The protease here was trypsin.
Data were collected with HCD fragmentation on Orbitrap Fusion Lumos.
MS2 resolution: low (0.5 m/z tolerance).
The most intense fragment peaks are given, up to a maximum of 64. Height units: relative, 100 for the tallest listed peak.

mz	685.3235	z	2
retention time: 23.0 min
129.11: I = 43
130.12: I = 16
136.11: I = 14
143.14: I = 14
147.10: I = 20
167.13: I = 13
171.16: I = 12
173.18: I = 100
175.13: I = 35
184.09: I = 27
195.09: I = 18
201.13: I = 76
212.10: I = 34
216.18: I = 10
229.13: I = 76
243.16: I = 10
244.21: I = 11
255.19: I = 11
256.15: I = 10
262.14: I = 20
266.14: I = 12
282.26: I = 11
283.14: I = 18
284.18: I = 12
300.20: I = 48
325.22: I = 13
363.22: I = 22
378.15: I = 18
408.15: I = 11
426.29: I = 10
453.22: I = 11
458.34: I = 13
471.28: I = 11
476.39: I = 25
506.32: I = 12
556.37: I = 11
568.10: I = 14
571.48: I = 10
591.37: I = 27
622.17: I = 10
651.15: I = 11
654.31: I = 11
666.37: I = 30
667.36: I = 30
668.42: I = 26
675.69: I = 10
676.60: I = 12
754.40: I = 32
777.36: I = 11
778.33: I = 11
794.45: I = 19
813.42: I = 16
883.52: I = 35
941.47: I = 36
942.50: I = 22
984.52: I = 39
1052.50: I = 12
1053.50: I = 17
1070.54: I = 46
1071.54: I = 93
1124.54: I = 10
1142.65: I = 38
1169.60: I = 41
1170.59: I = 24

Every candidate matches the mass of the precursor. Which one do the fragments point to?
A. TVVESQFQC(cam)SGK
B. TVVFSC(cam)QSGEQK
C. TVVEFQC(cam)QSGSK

The answer is C. For the b and y ions, the match counts are 8 for A, 6 for B and 11 for C.

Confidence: 0.99
Ions assigned: 147.10 = y1+ +K, 378.15 = y4+ +SGS, 506.32 = y5+ +Q, 666.37 = y6+ +C(cam), 794.45 = y7+ +Q, 941.47 = y8+ +F, 471.28 = y8++, 1070.54 = y9+ +E, 1169.60 = y10+ +V, 201.13 = b2+ +TV, 300.20 = b3+ +V, 129.11 = y1-H2O+, 216.18 = y2-H2O+, 777.36 = y7-NH3+, 1052.50 = y9-H2O+, 1053.50 = y9-NH3+, 282.26 = b3-H2O+, 173.18 = a2+, 676.60 = parent-H2O++, 942.50 = y8+ M+1, 1170.59 = y10+ M+1